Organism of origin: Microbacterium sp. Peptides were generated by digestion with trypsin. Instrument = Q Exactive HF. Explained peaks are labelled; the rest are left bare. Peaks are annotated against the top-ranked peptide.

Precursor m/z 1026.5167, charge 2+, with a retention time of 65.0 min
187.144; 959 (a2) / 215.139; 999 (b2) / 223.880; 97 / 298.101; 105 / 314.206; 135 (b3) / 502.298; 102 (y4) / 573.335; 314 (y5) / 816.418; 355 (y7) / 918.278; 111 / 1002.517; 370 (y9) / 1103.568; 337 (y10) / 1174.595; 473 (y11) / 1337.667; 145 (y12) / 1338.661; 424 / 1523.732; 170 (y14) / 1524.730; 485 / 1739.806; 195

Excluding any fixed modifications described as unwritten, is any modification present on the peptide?
Nope.

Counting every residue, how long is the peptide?
A total of 19 residues.

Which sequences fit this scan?
TIVSQGEYATSVNEAQNLK 0.99

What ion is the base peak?
You are looking at b2 at m/z 215.139, which corresponds to the first 2 residues (TI), charge 1+.